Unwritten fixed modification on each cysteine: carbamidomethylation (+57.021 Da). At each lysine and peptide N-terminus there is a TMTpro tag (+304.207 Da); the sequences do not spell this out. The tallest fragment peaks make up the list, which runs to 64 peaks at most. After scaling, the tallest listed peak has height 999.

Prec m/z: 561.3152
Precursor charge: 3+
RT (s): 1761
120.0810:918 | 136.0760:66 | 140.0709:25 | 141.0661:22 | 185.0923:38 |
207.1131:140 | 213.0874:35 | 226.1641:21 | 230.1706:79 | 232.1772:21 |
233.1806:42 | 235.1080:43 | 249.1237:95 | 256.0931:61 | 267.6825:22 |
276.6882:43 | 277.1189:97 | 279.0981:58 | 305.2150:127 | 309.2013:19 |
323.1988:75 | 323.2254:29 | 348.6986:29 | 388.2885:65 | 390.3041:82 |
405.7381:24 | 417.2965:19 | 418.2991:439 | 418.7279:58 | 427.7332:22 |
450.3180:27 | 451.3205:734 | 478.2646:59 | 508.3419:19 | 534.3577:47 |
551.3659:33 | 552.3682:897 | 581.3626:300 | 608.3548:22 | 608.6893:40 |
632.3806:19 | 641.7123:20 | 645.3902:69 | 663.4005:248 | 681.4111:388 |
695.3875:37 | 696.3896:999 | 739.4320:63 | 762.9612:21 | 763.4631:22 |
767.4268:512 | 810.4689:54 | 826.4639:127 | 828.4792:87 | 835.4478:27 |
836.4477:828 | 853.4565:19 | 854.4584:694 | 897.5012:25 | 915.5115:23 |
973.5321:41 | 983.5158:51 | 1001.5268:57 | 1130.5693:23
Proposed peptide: LYDASFETK
Confidence in the match: 0.99
Also possible: none close
Modifications: only the fixed ones
Chemical formula: C65[13C]14H122N12[15N]4O23
Calculated mass: 1680.9220 Da
Error: +1.1 ppm
Explained intensity: 89%
Bond coverage: 8 of 8
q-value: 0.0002
Protein match: Destrin (Dstn, Q9R0P5)
Location: 84-92
Observed mass: 1680.924 Da
Matched peaks:
696.3896: b3
120.0810: imm F
552.3682: y2
836.4477: b5-H2O
451.3205: y1
854.4584: b5
767.4268: b4
418.2991: b1
681.4111: y3
581.3626: b2
663.4005: y3-H2O
207.1131: int SF-CO
305.2150: whole tag
826.4639: a5
277.1189: int FE
249.1237: int FE-CO
828.4792: y4
390.3041: a1
136.0760: imm Y
739.4320: a4
279.0981: int YD
1001.5268: b6
810.4689: y4-H2O
983.5158: b6-H2O
534.3577: y2-H2O
276.6882: y2 2+
235.1080: int SF
973.5321: a6
897.5012: y5-H2O
405.7381: y4-H2O 2+
1130.5693: b7
915.5115: y5
267.6825: y2-H2O 2+
226.1641: y1 2+

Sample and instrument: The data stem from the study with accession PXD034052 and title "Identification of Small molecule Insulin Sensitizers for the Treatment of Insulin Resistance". Species sampled: Mus musculus. Experimental condition: multiplex: pooled TMTpro-16plex channels of mixed experimental conditions. Protease for the digest: trypsin. For these measurements the instrument was Orbitrap Eclipse and fragmentation was done by HCD.